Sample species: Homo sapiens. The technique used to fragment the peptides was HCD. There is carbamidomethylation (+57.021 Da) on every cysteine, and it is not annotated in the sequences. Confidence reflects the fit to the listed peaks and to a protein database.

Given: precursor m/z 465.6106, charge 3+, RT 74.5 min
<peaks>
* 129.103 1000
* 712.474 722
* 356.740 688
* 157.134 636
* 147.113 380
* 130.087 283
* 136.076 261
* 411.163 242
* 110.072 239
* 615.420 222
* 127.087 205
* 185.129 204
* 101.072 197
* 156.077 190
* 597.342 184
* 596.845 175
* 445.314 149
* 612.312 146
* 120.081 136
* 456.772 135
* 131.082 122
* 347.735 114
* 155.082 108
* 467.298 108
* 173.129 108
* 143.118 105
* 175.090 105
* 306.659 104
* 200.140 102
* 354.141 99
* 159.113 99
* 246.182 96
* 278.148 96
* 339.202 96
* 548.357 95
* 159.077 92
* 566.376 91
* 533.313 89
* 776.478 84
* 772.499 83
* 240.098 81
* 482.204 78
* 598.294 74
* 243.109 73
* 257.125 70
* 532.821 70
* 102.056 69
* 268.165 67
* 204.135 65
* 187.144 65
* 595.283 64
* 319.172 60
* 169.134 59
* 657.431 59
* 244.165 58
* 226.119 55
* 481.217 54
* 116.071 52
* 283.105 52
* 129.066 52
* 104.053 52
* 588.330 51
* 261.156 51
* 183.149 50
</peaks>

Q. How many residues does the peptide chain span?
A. Residues: 14.

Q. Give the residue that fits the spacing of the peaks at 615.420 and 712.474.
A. Peak-to-peak difference 97.054; matches proline (P), residue mass 97.053.

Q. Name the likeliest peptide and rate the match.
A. ALQQNGAPGIAKVK (prob. 99%)

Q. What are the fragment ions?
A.
101.07: imm Q
129.10: y1-H2O
130.09: y1-NH3
147.11: y1
157.13: a2
185.13: b2
226.12: internal GAP
243.11: internal NGA
246.18: y2
268.17: internal PGI
339.20: internal APGI
356.74: y7++
445.31: y4
467.30: internal PGIAK
533.31: y11-NH3++
595.28: b6-NH3
597.34: y12-NH3++
612.31: b6
615.42: y6
712.47: y7

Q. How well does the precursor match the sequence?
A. The m/z should be 465.6087 in theory, so the error is +4.2 ppm.